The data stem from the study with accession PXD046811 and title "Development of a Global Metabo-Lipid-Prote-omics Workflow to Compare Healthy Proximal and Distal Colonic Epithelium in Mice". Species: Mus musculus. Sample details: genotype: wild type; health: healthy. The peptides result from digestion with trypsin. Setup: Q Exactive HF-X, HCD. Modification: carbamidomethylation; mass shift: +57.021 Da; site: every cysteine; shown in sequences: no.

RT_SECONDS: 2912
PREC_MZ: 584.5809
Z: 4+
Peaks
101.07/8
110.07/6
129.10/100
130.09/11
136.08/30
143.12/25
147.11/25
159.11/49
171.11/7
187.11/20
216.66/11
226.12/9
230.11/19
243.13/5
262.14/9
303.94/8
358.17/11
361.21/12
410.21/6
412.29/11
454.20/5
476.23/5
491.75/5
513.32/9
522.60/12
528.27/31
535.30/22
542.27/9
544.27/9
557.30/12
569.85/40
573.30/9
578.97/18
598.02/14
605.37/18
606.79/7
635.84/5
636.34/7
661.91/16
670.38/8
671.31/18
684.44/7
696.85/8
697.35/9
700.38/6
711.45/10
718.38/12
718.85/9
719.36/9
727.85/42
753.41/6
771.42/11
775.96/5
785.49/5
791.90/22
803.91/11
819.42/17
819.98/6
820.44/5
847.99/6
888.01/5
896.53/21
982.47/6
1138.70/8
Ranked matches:
1. SVTQQPGSEVIAPQKTPAQLKK (prob. 0.99)
Modifications: none
Formula: C102H175N29O33
Calculated mass: 2334.2907 Da
Explained intensity: 43%
Bonds covered: 11 of 21
From protein: Valine--tRNA ligase (Vars1, Q9Z1Q9)
Observed mass: 2334.294 Da
Residues the ladder does not order: S1-V2, T3-Q5, G7-S8, P13-K15, P17-K21
Fragment annotation: [(147.11, "y1"), (684.44, "y6"), (785.49, "y7"), (1138.70, "y10"), (569.85, "y10++"), (605.37, "y11++"), (661.91, "y12++"), (711.45, "y13++"), (775.96, "y14++"), (847.99, "y16++"), (896.53, "y17++"), (598.02, "y17+++"), (187.11, "b2"), (544.27, "b5"), (129.10, "y1-H2O"), (130.09, "y1-NH3"), (888.01, "y17-NH3++"), (159.11, "a2"), (358.17, "internal-TQQ"), (101.07, "immonium Q")]
Likely co-fragmented peptide: GLKLEETYTNKDVDK, charge 3, m/z 584.97; its peaks: b2 171.11, y2 262.14, y3 361.21, b4 412.29, y4 476.23, b6 670.38, y6 718.38, b7 771.42, y7 819.42